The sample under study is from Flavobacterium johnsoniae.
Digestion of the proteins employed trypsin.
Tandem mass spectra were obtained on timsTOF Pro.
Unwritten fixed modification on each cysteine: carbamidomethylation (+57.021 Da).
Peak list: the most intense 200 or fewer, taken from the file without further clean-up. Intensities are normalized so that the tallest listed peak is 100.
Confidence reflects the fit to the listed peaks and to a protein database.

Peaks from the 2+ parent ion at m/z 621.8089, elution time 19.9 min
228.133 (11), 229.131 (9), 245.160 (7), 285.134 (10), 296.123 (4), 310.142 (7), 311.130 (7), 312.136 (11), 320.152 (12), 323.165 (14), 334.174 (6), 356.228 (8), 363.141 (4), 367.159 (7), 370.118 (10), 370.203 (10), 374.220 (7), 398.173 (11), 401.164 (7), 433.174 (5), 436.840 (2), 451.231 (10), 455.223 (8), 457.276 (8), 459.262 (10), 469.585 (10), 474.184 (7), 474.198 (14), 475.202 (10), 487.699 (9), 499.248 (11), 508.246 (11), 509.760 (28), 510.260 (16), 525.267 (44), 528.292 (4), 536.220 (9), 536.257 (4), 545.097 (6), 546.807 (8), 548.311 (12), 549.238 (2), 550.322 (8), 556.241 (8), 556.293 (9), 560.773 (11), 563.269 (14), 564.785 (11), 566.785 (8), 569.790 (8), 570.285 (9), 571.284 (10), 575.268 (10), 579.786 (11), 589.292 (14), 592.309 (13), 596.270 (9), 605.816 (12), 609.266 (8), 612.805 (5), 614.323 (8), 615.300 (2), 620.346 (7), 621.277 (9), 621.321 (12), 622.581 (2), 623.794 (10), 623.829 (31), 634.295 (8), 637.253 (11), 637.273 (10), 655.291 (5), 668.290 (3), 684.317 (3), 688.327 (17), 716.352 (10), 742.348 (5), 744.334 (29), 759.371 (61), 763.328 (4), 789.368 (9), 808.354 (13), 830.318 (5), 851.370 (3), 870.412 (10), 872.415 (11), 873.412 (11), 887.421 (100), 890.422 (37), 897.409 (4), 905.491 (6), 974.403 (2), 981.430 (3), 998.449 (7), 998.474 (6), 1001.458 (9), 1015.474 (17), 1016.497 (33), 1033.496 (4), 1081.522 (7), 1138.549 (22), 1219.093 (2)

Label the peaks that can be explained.
ion	m/z
b2	228.133
y8-H2O++	499.248
y8++	508.246
y4	525.267
y9++	564.785
p-H2O++	612.805
y5	688.327
y6-NH3	742.348
y6	759.371
y7	887.421
y8-NH3	998.449
y8	1015.474

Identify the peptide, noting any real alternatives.
NIQQAYYNTK
Chance of being right: 99%

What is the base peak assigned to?
For m/z 887.421, the assignment is y7: the last 7 residues (QAYYNTK), charge 1+.

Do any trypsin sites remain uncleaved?
No, none.